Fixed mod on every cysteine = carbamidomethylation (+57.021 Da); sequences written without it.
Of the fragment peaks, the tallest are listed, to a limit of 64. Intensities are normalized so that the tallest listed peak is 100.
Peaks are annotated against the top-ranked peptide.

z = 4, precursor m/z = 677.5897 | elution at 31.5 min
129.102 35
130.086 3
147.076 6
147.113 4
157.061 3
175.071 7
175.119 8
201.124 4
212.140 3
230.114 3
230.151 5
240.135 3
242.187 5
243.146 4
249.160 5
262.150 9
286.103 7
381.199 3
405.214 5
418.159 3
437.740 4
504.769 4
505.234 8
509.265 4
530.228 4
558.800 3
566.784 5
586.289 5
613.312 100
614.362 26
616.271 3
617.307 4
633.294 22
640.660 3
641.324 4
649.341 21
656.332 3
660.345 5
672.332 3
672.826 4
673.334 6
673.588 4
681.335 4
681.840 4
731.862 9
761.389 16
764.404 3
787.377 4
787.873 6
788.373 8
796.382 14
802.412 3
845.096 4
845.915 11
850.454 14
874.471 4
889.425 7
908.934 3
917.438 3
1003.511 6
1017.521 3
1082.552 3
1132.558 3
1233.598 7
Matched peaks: 175.119 -> y1 +R, 262.150 -> y2 +S, 505.234 -> y4 +NE, 633.294 -> y5 +Q, 761.389 -> y6 +K, 381.199 -> y6^2, 874.471 -> y7 +L, 437.740 -> y7^2, 1003.511 -> y8 +E, 1132.558 -> y9 +E, 566.784 -> y9^2, 1233.598 -> y10 +T, 617.307 -> y10^2, 681.335 -> y11^2 +Q, 731.862 -> y12^2 +T, 796.382 -> y13^2 +E, 845.915 -> y14^2 +V, 640.660 -> y16^3 +TK, 175.071 -> b2 +SS, 418.159 -> b4 +EN, 788.373 -> b7 +KLE, 889.425 -> b8 +T, 1017.521 -> b9 +K, 509.265 -> b9^2, 558.800 -> b10^2 +V, 917.438 -> b16^2, 616.271 -> y5-17, 672.332 -> y11-18^2, 672.826 -> y11-17^2, 787.377 -> y13-18^2, 787.873 -> y13-17^2, 157.061 -> b2-18, 286.103 -> b3-18, 641.324 -> b6-18, 147.076 -> a2, 673.334 -> prec-17^4, 212.140 -> int TK-18, 230.114 -> int TQ, 230.151 -> int TK, 242.187 -> int KL, 243.146 -> int NK, 673.588 -> prec-17^4 isotope, 681.840 -> y11^2 isotope
Best candidate: SSENKLETKVETQTEELKQNESR 0.99
Precursor mass error: -0.4 ppm; Share of listed intensity explained: 50%; Bond coverage: 17 of 22; Order not fixed by the main ion series: E3-N4, K5-E7, N20-E21

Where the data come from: Sample species: Homo sapiens. Conditions of this sample: clinical group: histologically normal; time: fetal; material: testis; extract: basic reversed-phase peptide fractionation; method: basic reversed-phase fractionation, LTQ Orbitrap Elite; fraction: 05. For digestion, trypsin was used. Fragmentation mode: HCD.